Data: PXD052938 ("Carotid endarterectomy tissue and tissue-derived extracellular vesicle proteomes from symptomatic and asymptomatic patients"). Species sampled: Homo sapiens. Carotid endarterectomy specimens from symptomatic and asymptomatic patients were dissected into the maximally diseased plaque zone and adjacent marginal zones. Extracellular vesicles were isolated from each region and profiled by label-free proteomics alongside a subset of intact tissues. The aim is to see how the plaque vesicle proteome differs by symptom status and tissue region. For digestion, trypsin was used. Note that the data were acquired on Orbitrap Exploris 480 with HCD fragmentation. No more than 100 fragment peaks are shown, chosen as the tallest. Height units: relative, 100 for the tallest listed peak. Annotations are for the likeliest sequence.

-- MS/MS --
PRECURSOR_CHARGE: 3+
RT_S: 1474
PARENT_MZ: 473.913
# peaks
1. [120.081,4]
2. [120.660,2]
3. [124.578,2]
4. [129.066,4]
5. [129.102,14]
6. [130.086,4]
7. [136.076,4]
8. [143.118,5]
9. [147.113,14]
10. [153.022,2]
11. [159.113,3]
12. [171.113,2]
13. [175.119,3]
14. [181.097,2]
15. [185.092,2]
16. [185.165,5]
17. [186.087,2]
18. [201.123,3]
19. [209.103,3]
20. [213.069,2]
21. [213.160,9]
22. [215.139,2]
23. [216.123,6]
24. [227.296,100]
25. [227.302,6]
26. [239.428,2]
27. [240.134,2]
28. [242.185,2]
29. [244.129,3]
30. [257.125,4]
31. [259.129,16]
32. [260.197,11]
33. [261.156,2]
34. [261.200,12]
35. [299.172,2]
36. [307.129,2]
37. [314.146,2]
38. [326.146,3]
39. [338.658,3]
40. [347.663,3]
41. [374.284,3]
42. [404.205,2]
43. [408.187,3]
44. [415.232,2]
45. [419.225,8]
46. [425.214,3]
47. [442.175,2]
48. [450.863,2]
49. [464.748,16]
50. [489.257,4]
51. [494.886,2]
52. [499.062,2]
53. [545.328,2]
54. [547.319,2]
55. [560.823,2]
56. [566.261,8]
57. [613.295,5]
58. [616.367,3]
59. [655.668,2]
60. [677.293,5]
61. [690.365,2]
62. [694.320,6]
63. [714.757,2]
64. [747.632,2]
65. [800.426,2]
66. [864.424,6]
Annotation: 129.066 b2, 129.102 y1-H2O, 130.086 y1-NH3, 147.113 y1, 244.129 y2-NH3, 257.125 b3, 261.156 y2, 299.172 internal-GLQ, 326.146 b4-H2O, 338.658 y6-H2O(2+), 347.663 y6(2+), 404.205 y7(2+), 419.225 y4, 425.214 b5-H2O, 489.257 y9(2+), 566.261 y5, 677.293 y6-NH3, 694.320 y6, 800.426 y8-CH4SO, 864.424 y8
Shortlist: {"AGQSVIGLQM(ox)GTNK": "99%"}
Modified residues: oxidation on M10; Share of listed intensity explained: 27%; Cleavages seen: 10 of 13; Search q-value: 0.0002; Protein match: Calponin-3 (CNN3, Q15417); Residues: 159-172; Observed mass: 1418.717 Da; Stretches of unproven order: A1-G2, S4-V5, G11-T12